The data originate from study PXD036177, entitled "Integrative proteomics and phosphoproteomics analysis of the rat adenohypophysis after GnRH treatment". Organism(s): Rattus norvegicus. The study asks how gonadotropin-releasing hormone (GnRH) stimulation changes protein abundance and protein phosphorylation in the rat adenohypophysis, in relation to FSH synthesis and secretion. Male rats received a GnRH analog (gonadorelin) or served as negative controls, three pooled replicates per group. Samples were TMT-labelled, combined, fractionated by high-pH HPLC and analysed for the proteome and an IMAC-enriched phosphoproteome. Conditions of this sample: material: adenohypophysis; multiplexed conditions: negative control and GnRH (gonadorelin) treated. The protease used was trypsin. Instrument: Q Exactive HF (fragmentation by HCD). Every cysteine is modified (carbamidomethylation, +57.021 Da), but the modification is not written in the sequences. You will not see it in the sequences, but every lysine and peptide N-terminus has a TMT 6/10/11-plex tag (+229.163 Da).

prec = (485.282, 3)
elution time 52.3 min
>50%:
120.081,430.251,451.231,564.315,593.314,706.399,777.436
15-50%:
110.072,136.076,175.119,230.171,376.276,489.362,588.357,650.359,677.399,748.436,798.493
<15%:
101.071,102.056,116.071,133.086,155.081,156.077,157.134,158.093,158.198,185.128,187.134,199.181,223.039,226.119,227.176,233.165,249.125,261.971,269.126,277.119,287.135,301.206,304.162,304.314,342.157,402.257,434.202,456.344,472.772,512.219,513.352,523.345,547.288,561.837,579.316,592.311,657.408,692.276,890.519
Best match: AEYLALIFER, near certain, 99%
Calculated mass: 1452.8180 Da
Share of listed intensity explained: 73%
Backbone bonds with an ion: 9 of 9
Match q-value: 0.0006
From protein: Sulfhydryl oxidase 1 (Qsox1, Q6IUU3)
Protein positions: 188-197
Protein's organism: Rattus norvegicus
Interpreted peaks:
| m/z | ion |
|---|---|
| 175.119 | y1 |
| 304.162 | y2 |
| 451.231 | y3 |
| 226.119 | y3²⁺ |
| 564.315 | y4 |
| 677.399 | y5 |
| 748.436 | y6 |
| 301.206 | b1 |
| 430.251 | b2 |
| 593.314 | b3 |
| 706.399 | b4 |
| 777.436 | b5 |
| 890.519 | b6 |
| 158.093 | y1-NH3 |
| 287.135 | y2-NH3 |
| 434.202 | y3-NH3 |
| 547.288 | y4-NH3 |
| 402.257 | a2 |
| 157.134 | internal LA-CO |
| 185.128 | internal LA |
| 199.181 | internal LI-CO |
| 227.176 | internal LI |
| 249.125 | internal FE-CO |
| 277.119 | internal FE |
| 102.056 | E immonium |
| 120.081 | F immonium |
| 136.076 | Y immonium |
| 230.171 | cleaved tag |